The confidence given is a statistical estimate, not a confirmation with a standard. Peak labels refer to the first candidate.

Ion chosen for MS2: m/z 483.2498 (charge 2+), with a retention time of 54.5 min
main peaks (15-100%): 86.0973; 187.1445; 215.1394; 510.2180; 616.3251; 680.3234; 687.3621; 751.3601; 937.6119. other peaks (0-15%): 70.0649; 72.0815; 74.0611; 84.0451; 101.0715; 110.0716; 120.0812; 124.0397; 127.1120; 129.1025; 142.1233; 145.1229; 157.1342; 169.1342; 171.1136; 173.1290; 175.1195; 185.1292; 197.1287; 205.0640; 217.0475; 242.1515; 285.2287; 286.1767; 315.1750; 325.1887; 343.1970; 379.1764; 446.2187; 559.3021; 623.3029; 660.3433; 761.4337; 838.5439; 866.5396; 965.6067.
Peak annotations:
175.1195,y1 +R
379.1764,y3 +GM(ox)
510.2180,y4 +M
623.3029,y5 +I
680.3234,y6 +G
751.3601,y7 +A
215.1394,b2 +TL
286.1767,b3 +A
343.1970,b4 +G
446.2187,y4-CH4SO
559.3021,y5-CH4SO
616.3251,y6-CH4SO
687.3621,y7-CH4SO
197.1287,b2-H2O
325.1887,b4-H2O
74.0611,a1
187.1445,a2
157.1342,int LA-CO
171.1136,int GI
185.1292,int LA
205.0640,int GM(ox)
242.1515,int LAG
86.0973,immonium L/I
Best hit: TLAGIMGM(ox)R (prob. 0.95)
PTMs: oxidation on M8; Explained intensity: 81%; Bond coverage: 6 of 8; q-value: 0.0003; From protein: Transmembrane protein 14C (TMEM14C, Q9P0S9); Precursor neutral mass: 964.485 Da; Order not shown by the fragments: T1-L2, G7-M8

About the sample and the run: Organism: Homo sapiens. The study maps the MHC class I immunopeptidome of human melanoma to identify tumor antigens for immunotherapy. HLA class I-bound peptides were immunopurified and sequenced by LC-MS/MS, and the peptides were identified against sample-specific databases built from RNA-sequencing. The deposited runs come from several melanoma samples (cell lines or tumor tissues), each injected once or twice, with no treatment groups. The peptides went into the measurement without being digested by a protease. Measurements were performed with orbitrap as the instrument.